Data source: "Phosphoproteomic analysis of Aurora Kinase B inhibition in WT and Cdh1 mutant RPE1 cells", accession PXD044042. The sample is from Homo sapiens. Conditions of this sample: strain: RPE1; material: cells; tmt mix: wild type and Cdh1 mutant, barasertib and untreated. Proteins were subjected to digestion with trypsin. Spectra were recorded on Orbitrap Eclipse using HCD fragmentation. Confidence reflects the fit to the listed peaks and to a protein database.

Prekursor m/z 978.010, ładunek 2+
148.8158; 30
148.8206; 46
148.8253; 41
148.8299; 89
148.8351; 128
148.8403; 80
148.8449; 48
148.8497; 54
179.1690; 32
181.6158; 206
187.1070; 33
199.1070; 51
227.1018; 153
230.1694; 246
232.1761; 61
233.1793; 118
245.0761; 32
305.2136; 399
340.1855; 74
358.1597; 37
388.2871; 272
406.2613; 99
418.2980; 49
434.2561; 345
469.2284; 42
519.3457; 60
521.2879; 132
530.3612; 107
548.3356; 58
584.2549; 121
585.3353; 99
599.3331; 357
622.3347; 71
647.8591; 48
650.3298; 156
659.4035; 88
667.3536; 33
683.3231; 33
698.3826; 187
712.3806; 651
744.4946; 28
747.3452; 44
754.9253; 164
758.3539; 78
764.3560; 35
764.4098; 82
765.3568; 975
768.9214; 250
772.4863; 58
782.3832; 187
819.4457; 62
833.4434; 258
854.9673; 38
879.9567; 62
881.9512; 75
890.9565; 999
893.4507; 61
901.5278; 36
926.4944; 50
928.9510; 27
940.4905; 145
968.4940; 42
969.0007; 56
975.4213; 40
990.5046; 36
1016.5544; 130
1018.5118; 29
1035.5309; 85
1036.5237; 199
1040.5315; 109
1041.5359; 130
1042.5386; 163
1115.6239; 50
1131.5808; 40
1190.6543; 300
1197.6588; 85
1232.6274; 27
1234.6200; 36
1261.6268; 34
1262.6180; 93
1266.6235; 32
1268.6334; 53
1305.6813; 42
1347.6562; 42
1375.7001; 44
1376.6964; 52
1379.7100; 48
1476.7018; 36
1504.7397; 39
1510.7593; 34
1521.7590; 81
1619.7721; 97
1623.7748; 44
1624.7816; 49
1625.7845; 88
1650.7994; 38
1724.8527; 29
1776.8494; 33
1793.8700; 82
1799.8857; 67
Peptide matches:
- [+304.2071]-ESEDK[+304.2071]PEIEDVG 99%
Molecular formula: C71[13C]14H137N15[15N]4O32
Calculated monoisotopic mass: 1954.0028 Da
Backbone bonds with an ion: 11 of 11
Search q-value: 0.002
Taxon: Homo sapiens
Neutral mass: 1954.005 Da
What each peak is: 758.3539 (y7), 1190.6543 (y8 +K[+304.2071]), 1305.6813 (y9 +D), 1521.7590 (y11 +SE), 434.2561 (b1 +[+304.2071]-E), 521.2879 (b2 +S), 650.3298 (b3 +E), 765.3568 (b4 +D), 1197.6588 (b5 +K[+304.2071]), 647.8591 (b6^2 +P), 712.3806 (b7^2 +E), 768.9214 (b8^2 +I), 833.4434 (b9^2 +E), 890.9565 (b10^2 +D), 940.4905 (b11^2 +V), 1504.7397 (y11-NH3), 747.3452 (b4-H2O), 881.9512 (b10-H2O^2), 406.2613 (a1), 622.3347 (a3), 969.0007 (precursor-H2O^2), 199.1070 (internal PE-CO), 227.1018 (internal PE), 245.0761 (internal ED), 340.1855 (internal PEI), 358.1597 (internal IED), 469.2284 (internal PEIE), 530.3612 (internal K[+304.2071]P), 548.3356 (internal DK[+304.2071]), 584.2549 (internal PEIED), 659.4035 (internal K[+304.2071]PE), 683.3231 (internal PEIEDV), 764.4098 (internal SEDK[+304.2071]), 772.4863 (internal K[+304.2071]PEI), 305.2136 (tag ion)